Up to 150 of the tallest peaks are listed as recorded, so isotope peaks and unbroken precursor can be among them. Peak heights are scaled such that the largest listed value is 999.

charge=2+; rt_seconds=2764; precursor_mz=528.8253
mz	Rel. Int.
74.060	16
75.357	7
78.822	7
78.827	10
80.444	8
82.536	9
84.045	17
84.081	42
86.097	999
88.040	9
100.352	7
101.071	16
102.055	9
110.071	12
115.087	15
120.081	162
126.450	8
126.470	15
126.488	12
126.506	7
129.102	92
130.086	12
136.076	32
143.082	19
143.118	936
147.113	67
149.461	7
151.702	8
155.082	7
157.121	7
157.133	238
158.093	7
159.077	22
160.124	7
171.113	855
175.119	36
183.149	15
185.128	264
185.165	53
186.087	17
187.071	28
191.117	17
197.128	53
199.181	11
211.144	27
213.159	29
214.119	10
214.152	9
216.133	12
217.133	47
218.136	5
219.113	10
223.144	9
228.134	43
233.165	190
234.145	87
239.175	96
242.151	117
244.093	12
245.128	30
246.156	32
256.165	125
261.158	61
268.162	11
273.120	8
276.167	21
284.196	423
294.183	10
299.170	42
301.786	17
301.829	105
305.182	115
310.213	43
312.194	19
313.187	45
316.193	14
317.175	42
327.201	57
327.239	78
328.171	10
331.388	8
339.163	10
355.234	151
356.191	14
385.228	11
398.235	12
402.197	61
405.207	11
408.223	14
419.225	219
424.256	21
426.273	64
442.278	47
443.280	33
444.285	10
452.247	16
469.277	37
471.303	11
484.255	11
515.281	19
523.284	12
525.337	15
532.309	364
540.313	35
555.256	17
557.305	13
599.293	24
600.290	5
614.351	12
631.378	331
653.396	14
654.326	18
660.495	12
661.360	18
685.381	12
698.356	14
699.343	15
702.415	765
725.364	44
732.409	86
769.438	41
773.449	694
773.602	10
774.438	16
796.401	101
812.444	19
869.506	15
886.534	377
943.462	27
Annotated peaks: 84.081 immonium K-NH3 | 86.097 immonium L/I | 115.087 internal AA-CO | 129.102 y1-H2O | 130.086 y1-NH3 | 143.082 internal AA | 143.118 a2 | 147.113 y1 | 157.133 internal LA-CO | 158.093 internal NA-CO | 159.077 internal AS | 171.113 b2 | 185.128 internal LA | 185.165 internal VL-CO | 186.087 internal NA | 213.159 internal VL | 216.133 y2-H2O | 228.134 internal LN | 234.145 y2 | 242.151 internal AAV | 256.165 internal LAA | 273.120 internal NAS | 284.196 b3 | 299.170 internal LNA | 305.182 y3 | 316.193 y6^2+ | 327.201 internal VLN | 327.239 a4 | 355.234 b4 | 402.197 y4-NH3 | 419.225 y4 | 426.273 b5 | 515.281 y5-NH3 | 525.337 b6 | 532.309 y5 | 614.351 y6-NH3 | 631.378 y6 | 685.381 y7-NH3 | 702.415 y7 | 773.449 y8 | 869.506 y9-NH3 | 886.534 y9
Putative peptide: AVLAAVLNASK
Probability correct: 99%
Elemental formula: C47H85N13O14
Theoretical neutral mass: 1055.6339 Da
Mass error: +2.0 ppm
Matched intensity: 78%
Cleavages seen: 9 of 10
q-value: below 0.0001
From protein: Altered inheritance of mitochondria protein 41 (AIM41, A0A8S9A0Y3)
Residues the ladder does not order: A1-V2
Probable co-eluting peptide: IFAAVM[+15.9949]NFK, charge 2, m/z 528.78; its peaks: 261.158 b2 | 294.183 y2 | 408.223 y3 | 555.256 y4 | 654.326 y5 | 725.364 y6 | 796.401 y7

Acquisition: Sampled organism(s): Sordaria macrospora. The sample: strain: R19027 (wild type); genotype: wild type; genome: PRJNA391581; material: mycelium; time: 7 days; medium: BMM liquid medium; method: trypsin digestion, pH 8. Peptides were generated by digestion with trypsin.